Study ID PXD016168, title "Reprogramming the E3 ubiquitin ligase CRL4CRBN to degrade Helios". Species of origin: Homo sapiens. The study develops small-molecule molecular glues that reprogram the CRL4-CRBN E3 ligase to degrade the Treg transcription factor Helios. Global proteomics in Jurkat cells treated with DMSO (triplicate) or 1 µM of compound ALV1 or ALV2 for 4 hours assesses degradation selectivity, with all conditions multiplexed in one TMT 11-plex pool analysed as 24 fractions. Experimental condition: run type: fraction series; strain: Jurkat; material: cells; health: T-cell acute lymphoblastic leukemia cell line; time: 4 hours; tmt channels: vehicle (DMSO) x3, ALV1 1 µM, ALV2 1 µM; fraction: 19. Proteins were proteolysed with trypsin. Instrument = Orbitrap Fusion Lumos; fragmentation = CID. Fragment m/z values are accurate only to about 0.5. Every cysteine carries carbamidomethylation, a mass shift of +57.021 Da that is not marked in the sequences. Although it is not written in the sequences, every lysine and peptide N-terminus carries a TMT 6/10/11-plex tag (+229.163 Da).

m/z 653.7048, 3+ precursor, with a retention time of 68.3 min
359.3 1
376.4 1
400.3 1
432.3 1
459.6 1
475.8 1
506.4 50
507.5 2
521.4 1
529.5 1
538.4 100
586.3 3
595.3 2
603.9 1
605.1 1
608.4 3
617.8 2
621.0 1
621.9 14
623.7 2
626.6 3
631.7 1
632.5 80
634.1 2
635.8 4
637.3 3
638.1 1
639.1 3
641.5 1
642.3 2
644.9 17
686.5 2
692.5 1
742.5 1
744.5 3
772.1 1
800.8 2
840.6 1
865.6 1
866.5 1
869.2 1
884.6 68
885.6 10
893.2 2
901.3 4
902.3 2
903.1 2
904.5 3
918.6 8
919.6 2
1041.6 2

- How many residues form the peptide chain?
  Residues: 13.

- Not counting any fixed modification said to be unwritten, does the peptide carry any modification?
  Yes, the following: oxidation on M2.

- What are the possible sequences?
  * EM[Oxidation]KPDPTPLLTSR | 95%

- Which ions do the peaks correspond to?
  b2 506.4; b2 M+1 507.5; b5++ 538.4; b7++ 637.3; y8 884.6; y8 M+1 885.6; b12++ 893.2

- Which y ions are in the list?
  y8.

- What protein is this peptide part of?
  Activating signal cointegrator 1 complex subunit 2 (ASCC2, Q9H1I8), residues 524 to 536.

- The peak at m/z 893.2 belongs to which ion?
  The identity of the m/z 893.2 peak is b12++: the first 12 residues (EMKPDPTPLLTS), charge 2+.

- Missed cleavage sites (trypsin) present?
  There are none.